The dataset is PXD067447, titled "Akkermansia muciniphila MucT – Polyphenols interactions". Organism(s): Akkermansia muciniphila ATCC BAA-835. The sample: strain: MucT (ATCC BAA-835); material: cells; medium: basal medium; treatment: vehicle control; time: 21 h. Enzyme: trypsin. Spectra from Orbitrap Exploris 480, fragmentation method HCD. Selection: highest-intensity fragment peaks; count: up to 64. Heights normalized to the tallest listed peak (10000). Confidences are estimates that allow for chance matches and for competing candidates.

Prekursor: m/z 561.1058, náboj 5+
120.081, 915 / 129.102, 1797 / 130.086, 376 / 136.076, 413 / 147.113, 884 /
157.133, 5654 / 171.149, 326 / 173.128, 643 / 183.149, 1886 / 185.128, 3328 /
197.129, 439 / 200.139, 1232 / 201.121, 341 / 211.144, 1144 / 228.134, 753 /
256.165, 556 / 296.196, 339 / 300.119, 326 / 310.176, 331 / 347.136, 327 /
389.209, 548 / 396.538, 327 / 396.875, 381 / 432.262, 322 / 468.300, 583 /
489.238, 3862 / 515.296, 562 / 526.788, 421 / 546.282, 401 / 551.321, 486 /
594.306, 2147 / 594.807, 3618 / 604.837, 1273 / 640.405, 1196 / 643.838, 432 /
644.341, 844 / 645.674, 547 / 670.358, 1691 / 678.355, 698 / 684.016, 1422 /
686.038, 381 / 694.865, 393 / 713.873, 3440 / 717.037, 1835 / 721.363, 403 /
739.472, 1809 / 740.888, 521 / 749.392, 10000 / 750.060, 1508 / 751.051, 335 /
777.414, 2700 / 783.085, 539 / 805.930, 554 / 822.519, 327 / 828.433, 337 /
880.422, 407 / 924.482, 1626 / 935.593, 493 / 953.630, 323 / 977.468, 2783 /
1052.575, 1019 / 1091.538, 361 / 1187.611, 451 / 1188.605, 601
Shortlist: {"NIGGLVVVDFIDMRHRKDQQAVYK": "fairly high, 90%"}
Mods: none
Precursor error: +4.3 ppm
Matched intensity: 16%
Protein: Ribonuclease G (Amuc_0541, B2UP09)
Protein positions: 351-374
Measured neutral mass: 2800.493 Da
Matched peaks: 717.04 [y17 3+], 129.10 [y1-H2O], 750.06 [y18 3+], 684.02 [y16 3+], 200.14 [a2], 120.08 [immonium F], 147.11 [y1], 228.13 [b2], 645.67 [y15 3+], 783.09 [y19 3+], 136.08 [immonium Y], 130.09 [y1-NH3], 310.18 [y2]
Likely co-fragmented peptide: IGKLEVVITVPLPSDYPDRK [z=4] - 515.30 [y4], 640.41 [b6], 678.36 [y5], 739.47 [b7], 880.42 [y7], 977.47 [y8], 1187.61 [y10]